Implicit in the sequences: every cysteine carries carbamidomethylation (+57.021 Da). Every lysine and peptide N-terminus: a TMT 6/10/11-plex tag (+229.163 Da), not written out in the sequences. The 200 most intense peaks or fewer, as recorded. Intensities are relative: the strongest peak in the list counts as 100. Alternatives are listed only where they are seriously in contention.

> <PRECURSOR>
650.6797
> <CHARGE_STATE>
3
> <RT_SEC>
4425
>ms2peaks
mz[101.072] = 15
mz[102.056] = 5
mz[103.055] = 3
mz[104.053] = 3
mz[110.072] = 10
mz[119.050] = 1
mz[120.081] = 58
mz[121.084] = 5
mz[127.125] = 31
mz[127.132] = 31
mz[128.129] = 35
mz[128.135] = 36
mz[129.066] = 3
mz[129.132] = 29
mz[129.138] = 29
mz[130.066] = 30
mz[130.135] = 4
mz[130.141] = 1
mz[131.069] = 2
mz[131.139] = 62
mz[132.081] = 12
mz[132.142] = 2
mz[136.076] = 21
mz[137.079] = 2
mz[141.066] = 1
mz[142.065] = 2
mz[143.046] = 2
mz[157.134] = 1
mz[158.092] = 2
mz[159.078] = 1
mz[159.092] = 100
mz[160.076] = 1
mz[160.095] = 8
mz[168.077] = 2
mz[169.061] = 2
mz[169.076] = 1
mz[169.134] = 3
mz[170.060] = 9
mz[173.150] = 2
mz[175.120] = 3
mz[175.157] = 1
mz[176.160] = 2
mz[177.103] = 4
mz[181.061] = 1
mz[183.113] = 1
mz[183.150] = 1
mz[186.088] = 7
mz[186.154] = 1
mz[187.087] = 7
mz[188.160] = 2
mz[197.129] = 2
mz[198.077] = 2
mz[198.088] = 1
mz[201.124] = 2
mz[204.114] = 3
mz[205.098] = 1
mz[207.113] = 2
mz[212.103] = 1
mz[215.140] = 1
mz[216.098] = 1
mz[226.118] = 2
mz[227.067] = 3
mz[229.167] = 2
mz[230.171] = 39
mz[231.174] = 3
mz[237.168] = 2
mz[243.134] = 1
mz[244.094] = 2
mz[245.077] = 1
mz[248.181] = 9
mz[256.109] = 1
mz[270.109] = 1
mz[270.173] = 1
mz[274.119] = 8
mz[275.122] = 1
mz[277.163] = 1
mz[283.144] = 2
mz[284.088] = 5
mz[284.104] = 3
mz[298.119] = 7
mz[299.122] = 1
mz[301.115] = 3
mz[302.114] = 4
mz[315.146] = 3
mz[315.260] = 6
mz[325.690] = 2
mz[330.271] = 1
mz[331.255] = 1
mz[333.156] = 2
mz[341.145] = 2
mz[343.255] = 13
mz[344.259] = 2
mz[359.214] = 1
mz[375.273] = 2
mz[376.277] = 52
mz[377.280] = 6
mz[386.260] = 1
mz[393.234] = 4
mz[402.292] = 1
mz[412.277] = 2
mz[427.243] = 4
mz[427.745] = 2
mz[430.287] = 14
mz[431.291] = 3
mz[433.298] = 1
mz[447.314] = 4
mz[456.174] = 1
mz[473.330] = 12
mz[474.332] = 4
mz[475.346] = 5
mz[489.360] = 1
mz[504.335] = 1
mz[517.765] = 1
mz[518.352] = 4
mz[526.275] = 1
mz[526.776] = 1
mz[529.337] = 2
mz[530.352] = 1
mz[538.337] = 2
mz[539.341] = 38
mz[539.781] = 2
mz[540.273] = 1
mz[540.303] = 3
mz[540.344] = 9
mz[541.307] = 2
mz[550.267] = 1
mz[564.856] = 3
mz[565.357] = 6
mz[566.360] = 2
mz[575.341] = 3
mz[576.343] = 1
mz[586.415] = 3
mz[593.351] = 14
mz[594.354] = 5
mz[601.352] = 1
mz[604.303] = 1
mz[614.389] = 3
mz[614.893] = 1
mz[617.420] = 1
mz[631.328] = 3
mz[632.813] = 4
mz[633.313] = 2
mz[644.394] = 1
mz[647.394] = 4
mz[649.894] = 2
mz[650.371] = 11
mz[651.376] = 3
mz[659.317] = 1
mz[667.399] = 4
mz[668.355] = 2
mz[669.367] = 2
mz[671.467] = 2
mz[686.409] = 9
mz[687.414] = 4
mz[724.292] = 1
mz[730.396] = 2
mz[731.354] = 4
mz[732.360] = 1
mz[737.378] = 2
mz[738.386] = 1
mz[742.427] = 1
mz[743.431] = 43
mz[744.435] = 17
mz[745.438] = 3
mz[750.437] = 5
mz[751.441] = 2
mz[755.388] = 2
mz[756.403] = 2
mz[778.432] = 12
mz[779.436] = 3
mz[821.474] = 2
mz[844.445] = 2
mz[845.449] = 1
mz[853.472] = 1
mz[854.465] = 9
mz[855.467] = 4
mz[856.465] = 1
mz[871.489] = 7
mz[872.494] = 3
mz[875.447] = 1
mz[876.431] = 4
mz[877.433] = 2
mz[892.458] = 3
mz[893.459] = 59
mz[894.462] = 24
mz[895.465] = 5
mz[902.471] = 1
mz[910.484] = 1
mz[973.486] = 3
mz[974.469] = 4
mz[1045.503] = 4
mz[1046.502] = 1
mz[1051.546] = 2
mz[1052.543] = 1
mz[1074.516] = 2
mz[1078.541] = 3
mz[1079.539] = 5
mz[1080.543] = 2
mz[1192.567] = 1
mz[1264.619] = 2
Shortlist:
#1 ISYGQDWQGFYK - 99%
PTMs: only the fixed ones; Elemental formula: C87[13C]8H134N18[15N]2O24; Calculated mass: 1949.0089 Da; Mass error: +4.3 ppm; Explained intensity: 73%; Backbone bonds with an ion: 10 of 11; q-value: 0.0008; Source protein: Beta-hexosaminidase (HEXB, A0A669DPT2); Residues: 444-455; Measured neutral mass: 1949.017 Da; Residues whose order the peaks leave open: G4-Q5
Assigned peaks:
* 376.28 = y1
* 539.34 = y2
* 270.17 = y2^2
* 686.41 = y3
* 743.43 = y4
* 871.49 = y5
* 343.26 = b1
* 430.29 = b2
* 593.35 = b3
* 778.43 = b5
* 893.46 = b6
* 1079.54 = b7
* 1264.62 = b9
* 854.47 = y5-17
* 412.28 = b2-18
* 575.34 = b3-18
* 875.45 = b6-18
* 876.43 = b6-17
* 315.26 = a1
* 402.29 = a2
* 565.36 = a3
* 750.44 = a5
* 1051.55 = a7
* 158.09 = internal-GQ-28
* 177.10 = internal-GF-28
* 186.09 = internal-GQ
* 205.10 = internal-GF
* 216.10 = internal-QD-28
* 244.09 = internal-QD
* 274.12 = internal-DW-28
* 301.12 = internal-GQD
* 302.11 = internal-DW
* 315.15 = internal-WQ
* 333.16 = internal-QGF
* 101.07 = imm. Q
* 120.08 = imm. F
* 136.08 = imm. Y
* 159.09 = imm. W
* 230.17 = cleaved tag
* 127.13 = reporter ion
* 127.13 = reporter ion
* 128.13 = reporter ion
* 128.14 = reporter ion
* 129.13 = reporter ion
* 129.14 = reporter ion
* 130.14 = reporter ion
* 130.14 = reporter ion
* 131.14 = reporter ion
* 121.08 = imm. F 13C
* 132.14 = reporter ion 13C
* 137.08 = imm. Y 13C
* 160.10 = imm. W 13C
* 231.17 = cleaved tag 13C
* 275.12 = internal-DW-28 13C
* 344.26 = b1 13C
* 377.28 = y1 13C
* 431.29 = b2 13C
* 566.36 = a3 13C
* 576.34 = b3-18 13C
* 594.35 = b3 13C
* 687.41 = y3 13C
* 744.44 = y4 13C
* 745.44 = y4 13C2
* 751.44 = a5 13C
* 779.44 = b5 13C
* 855.47 = y5-17 13C
* 856.47 = y5-17 13C2
* 872.49 = y5 13C
* 877.43 = b6-17 13C
* 894.46 = b6 13C
* 895.47 = b6 13C2
* 1052.54 = a7 13C
* 1080.54 = b7 13C

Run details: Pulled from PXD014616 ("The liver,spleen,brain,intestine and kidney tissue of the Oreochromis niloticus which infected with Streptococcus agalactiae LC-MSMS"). Sample source (organism): Oreochromis niloticus niloticus. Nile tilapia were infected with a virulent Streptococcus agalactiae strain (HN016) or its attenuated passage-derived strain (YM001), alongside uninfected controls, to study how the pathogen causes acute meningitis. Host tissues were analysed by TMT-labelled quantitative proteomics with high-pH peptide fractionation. Experimental condition: fraction: 5. Protease: trypsin. Instrument: Q Exactive; fragmentation: HCD.